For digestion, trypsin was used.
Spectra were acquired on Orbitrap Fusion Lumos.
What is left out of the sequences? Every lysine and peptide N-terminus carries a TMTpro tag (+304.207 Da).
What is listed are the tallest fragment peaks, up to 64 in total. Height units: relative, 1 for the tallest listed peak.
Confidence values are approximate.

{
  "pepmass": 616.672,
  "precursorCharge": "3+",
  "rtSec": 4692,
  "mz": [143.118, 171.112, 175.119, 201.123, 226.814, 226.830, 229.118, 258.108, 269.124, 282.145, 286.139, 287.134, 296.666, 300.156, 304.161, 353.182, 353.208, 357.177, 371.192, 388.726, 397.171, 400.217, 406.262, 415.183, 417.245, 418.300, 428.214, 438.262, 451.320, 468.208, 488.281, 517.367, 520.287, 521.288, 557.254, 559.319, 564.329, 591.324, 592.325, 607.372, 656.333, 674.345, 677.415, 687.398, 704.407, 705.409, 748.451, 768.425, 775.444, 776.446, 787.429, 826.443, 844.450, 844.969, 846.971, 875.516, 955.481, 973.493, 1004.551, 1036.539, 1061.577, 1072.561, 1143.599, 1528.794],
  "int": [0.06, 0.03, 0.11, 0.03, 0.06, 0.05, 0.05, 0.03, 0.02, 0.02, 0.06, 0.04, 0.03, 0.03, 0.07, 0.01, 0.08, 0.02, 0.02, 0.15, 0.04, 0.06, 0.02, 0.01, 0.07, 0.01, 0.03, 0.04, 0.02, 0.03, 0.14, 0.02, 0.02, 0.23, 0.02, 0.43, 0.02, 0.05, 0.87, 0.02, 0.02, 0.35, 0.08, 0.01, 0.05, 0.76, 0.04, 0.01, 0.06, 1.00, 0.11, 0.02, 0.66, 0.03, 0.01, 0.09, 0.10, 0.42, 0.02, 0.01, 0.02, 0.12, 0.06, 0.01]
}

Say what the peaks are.
y_1: 175.119
y_2: 304.161
y_3: 417.245
y_4: 488.281
y_5: 559.319
y_6: 674.345
y_7: 787.429
y_8: 844.450
y_9: 973.493
y_10: 1072.561
y_11: 1143.599
b_1: 406.262
b_2: 521.288
b_3: 592.325
b_4: 705.409
b_5: 776.446
b_6: 875.516
b_7: 1004.551
b_8: 1061.577
y_2-NH3: 287.134
y_3-NH3: 400.217
y_6-H2O: 656.333
y_8-H2O: 826.443
y_9-H2O: 955.481
b_4-H2O: 687.398
a_3: 564.329
a_4: 677.415
a_5: 748.451
AV-CO internal: 143.118
AV internal: 171.112
VE-CO internal: 201.123
VE internal: 229.118
DAA internal: 258.108
VEG internal: 286.139
DAL internal: 300.156
AVEG internal: 357.177
DALA internal: 371.192
EGLD internal: 415.183

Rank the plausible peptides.
TDALAVEGLDAAIER
Chance of being right: 99%